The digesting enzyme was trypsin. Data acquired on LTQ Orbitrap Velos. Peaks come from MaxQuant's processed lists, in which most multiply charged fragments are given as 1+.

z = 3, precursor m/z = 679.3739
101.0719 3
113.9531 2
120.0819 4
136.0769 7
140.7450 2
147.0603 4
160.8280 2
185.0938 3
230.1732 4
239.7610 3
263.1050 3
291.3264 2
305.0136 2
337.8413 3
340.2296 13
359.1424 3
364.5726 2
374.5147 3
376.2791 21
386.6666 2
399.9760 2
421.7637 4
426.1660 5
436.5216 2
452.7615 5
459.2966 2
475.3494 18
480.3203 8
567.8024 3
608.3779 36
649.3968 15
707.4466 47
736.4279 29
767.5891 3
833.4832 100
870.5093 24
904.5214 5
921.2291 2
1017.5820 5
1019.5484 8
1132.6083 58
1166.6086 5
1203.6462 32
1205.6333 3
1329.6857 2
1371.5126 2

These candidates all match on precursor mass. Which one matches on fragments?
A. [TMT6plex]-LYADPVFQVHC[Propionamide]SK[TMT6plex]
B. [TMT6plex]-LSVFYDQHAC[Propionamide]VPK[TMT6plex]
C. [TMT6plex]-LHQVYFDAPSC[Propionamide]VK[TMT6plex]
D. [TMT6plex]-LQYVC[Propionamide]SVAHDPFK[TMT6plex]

C, sequence [TMT6plex]-LHQVYFDAPSC[Propionamide]VK[TMT6plex].

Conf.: secure, 99%
Identified fragments: 101.07 (immonium Q); 120.08 (immonium F); 136.08 (immonium Y); 185.09 (int(PS)); 230.17 (intact tag); 263.11 (int(FD)); 359.14 (int(PSC[Propionamide])); 376.28 (y1+); 452.76 (y6++); 475.35 (y2+); 480.32 (b2+); 608.38 (b3+); 649.40 (y3+); 707.45 (b4+); 736.43 (y4+); 833.48 (y5+); 870.51 (b5+); 904.52 (y6+); 1017.58 (b6+); 1019.55 (y7+); 1132.61 (b7+); 1166.61 (y8+); 1203.65 (b8+); 1329.69 (y9+)